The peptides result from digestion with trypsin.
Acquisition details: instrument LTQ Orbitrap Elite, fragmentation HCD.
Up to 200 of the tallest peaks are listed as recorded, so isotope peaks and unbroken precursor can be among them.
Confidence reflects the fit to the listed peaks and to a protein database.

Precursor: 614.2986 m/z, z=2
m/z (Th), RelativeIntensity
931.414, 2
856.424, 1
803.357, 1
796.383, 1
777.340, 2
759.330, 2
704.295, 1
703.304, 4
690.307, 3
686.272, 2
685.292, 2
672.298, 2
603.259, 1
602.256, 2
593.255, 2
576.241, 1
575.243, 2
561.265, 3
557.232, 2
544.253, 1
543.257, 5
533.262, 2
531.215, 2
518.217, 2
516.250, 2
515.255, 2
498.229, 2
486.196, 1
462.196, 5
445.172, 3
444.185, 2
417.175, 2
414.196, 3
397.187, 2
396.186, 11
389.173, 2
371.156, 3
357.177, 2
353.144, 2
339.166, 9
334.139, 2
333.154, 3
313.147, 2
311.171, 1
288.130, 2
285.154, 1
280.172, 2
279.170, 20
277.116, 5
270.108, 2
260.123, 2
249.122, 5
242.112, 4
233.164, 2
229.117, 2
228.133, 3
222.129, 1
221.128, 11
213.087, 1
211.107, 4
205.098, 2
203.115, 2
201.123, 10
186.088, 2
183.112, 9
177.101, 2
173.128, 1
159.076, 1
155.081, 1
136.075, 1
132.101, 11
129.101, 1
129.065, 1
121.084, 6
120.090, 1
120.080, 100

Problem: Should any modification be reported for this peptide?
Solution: No reportable modification.

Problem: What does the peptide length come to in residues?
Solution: Peptide length = 11 residues.

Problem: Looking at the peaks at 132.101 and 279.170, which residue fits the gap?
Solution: The interval measures 147.069 and matches phenylalanine (F), residue mass 147.068.

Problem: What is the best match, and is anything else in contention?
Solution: EVQGFESATFL
Assignment confidence: 99%

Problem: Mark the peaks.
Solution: {"120.08": "immonium F", "279.17": "y2", "132.10": "y1", "221.13": "internal TF-CO", "396.19": "b4-H2O", "201.12": "a2", "339.17": "b3-H2O", "121.08": "immonium F iso1", "249.12": "internal TF", "543.26": "b5-H2O", "277.12": "internal FE", "462.20": "internal QGFE", "211.11": "b2-H2O", "242.11": "internal SAT-H2O", "561.27": "b5", "690.31": "b6", "333.15": "internal QGF", "414.20": "b4", "228.13": "internal VQ", "357.18": "b3", "280.17": "y2 iso1", "777.34": "b7", "931.41": "b9-H2O", "177.10": "internal GF-CO", "334.14": "internal GFE", "186.09": "internal QG", "229.12": "b2", "260.12": "internal SAT", "205.10": "internal GF", "397.19": "b4-H2O iso1", "672.30": "b6-H2O", "759.33": "b7-H2O", "222.13": "internal TF-CO iso1", "159.08": "internal SA", "796.38": "y7-H2O", "285.15": "internal VQG"}

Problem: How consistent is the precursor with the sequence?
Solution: Theoretical m/z = 614.2982, thus error = +0.6 ppm.

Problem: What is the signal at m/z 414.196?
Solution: At m/z 414.196 the ion is b4, which denotes the first 4 residues (EVQG), charge 1+.

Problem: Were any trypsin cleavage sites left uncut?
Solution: It has none.

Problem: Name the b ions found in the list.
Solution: b2, b3, b4, b5, b6 and b7.